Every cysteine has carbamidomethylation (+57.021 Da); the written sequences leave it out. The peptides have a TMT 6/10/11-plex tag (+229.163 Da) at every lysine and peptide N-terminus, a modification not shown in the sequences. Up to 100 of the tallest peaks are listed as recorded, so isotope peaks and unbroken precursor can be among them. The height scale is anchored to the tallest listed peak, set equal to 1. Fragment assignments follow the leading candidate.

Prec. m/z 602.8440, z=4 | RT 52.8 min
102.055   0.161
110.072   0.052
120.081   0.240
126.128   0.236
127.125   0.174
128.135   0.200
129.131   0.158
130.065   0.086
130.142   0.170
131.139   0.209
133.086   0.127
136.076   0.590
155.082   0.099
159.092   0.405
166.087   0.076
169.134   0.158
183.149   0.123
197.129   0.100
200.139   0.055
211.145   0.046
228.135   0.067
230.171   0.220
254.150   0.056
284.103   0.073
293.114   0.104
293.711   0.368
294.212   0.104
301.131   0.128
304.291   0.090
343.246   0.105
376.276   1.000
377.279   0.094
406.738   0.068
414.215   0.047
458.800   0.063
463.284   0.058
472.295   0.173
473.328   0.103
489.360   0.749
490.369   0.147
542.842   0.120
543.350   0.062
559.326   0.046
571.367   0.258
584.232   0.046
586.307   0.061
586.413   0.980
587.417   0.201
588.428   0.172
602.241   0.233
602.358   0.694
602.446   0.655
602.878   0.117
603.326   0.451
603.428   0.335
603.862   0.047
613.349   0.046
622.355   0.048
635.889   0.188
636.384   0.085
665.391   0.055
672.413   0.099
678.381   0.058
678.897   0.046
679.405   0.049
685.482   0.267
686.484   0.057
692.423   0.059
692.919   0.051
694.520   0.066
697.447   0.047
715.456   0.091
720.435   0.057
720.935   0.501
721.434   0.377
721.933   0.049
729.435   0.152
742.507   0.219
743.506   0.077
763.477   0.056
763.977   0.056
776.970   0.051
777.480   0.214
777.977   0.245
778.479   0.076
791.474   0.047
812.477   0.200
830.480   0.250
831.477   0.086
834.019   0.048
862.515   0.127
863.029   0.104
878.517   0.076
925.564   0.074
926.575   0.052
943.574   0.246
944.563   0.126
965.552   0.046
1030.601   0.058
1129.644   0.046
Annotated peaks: 376.276 y1 +K | 489.360 y2 +L | 586.413 y3 +P | 293.711 y3++ | 715.456 y4 +E | 878.517 y5 +Y | 965.552 y6 +S | 472.295 b2 +EL | 571.367 b3 +V | 672.413 b4 +T | 729.435 b5 +G | 830.480 b6 +T | 943.574 b7 +L | 1129.644 b8 +W | 697.447 y4-H2O | 812.477 b6-H2O | 925.564 b7-H2O | 183.149 int(PL-CO) | 200.139 int(NL-CO) | 211.145 int(PL) | 228.135 int(NL) | 293.114 int(YE) | 301.131 int(WN) | 414.215 int(LWN) | 102.055 E immonium | 136.076 Y immonium | 159.092 W immonium | 230.171 intact tag | 126.128 tag reporter | 127.125 tag reporter | 128.135 tag reporter | 129.131 tag reporter | 130.142 tag reporter | 131.139 tag reporter | 294.212 y3++ isotope | 377.279 y1 isotope | 587.417 y3 isotope | 831.477 b6 isotope | 926.575 b7-H2O isotope
Ranked matches:
1) ELVTGTLWNLSSYEPLK	99%
Chemical formula: C106[13C]8H180N22[15N]2O32 | Calculated monoisotopic mass: 2407.3405 Da | Matched intensity: 51% | Bonds covered: 13 of 16 | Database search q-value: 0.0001
Likely interfering peptide: TIDKPAWLGLLGPVIK, 4+, precursor 602.89. Ions: 559.326 b3 | 588.428 y3 | 685.482 y4 | 742.507 y5

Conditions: The material is from Rattus norvegicus. Sample conditions: material: adenohypophysis; multiplexed conditions: negative control and GnRH (gonadorelin) treated. The peptides result from digestion with trypsin. MS/MS on Q Exactive HF, fragmentation by HCD.